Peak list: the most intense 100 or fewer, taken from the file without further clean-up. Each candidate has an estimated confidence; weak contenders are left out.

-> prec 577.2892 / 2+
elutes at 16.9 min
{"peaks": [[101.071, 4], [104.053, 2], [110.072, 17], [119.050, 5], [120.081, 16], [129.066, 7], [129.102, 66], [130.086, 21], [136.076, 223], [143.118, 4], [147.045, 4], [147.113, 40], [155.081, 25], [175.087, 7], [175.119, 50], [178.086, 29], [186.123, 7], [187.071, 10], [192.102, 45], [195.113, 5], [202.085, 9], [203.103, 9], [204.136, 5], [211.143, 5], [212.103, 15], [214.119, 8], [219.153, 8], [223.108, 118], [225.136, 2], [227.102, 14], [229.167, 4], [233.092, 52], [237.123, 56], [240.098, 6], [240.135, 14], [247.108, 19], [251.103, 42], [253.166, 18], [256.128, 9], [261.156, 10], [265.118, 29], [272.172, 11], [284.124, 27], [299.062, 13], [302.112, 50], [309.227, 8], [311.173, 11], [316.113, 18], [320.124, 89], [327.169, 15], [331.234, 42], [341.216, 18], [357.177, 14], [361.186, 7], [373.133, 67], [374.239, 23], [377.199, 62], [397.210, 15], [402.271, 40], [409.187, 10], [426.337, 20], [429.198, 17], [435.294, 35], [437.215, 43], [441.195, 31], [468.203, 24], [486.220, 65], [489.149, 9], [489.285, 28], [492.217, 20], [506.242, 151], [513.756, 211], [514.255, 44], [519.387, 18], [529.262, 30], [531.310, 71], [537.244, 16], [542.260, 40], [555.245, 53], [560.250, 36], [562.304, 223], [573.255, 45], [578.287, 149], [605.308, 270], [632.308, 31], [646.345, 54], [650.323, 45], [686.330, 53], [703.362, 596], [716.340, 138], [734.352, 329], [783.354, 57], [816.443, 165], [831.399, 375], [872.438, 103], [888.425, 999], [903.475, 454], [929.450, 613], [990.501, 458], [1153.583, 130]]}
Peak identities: y(1) +K at 147.11, y(3) +LA at 331.23, y(4) +A at 402.27, y(5) +E at 531.31, y(6) +D at 646.35, y(7) +G at 703.36, y(8) +L at 816.44, y(9) +S at 903.48, y(10) +S at 990.50, b(2) +YS at 251.10, y(1)-H2O at 129.10, y(1)-NH3 at 130.09, y(7)-NH3 at 686.33, b(2)-H2O at 233.09, b(3)-H2O at 320.12, a(2) at 223.11, internal-DEA at 316.11, internal-GDEA at 373.13, internal-DEAL at 429.20, imm(Y) at 136.08
Likeliest peptide: YSSLGDEALAK
Match confidence: very strong, 99%
Not ruled out: -
PTMs: none; Calculated mass: 1152.5663 Da; Mass error: -2.1 ppm; Intensity explained: 34%; Protein's organism: Chlamydomonas reinhardtii; Measured neutral mass: 1152.564 Da
Probably co-isolated: YTGPEVEAMR, charge 2, m/z 576.77; its peaks: y(1) at 175.12, b(2) at 265.12, y(3) at 377.20, y(4) at 506.24, y(5) at 605.31, y(6) at 734.35, y(7) at 831.40, y(8) at 888.43

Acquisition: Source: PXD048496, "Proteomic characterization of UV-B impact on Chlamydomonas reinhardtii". The biological source of the sample is Chlamydomonas reinhardtii. Conditions of this sample: material: cells, membrane-enriched pellet; treatment: UV-B; time: 16 h; medium: High Salt Medium. Enzyme: trypsin. The mass spectrometer used for acquisition was Q Exactive HF.